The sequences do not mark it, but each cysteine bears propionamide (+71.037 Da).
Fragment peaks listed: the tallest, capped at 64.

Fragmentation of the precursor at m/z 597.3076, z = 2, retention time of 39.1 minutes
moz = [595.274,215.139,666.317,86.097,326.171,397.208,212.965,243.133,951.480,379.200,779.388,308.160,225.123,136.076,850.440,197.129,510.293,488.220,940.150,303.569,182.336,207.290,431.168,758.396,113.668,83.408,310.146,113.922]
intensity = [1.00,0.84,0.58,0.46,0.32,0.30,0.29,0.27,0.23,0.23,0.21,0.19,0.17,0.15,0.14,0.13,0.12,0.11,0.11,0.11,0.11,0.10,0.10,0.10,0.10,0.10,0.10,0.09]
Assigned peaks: 310.146 y2 +M[+31.9898]K; 595.274 y5 +PST; 666.317 y6 +A; 779.388 y7 +L; 850.440 y8 +A; 951.480 y9 +T; 243.133 b2 +EI; 225.123 b2-H2O; 326.171 b3-H2O; 397.208 b4-H2O; 510.293 b5-H2O; 215.139 a2; 86.097 imm L/I
Best match: EITALAPSTM[+31.9898]K
Confidence: very likely
Modified residues: dioxidation on M10; Formula: C50H88N12O19S; Calculated monoisotopic mass: 1192.6009 Da; Explained intensity: 70%; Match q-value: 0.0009; Residues whose order the peaks leave open: E1-I2, P7-T9, M10-K11

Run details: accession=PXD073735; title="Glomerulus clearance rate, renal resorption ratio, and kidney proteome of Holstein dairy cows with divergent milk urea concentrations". The sample was sourced from Bos taurus. Recorded for this sample: strain: German Holstein; material: kidney cortex and medulla; medium: total mixed ration, 15% crude protein. Digest: trypsin. MS/MS acquired on Q Exactive HF.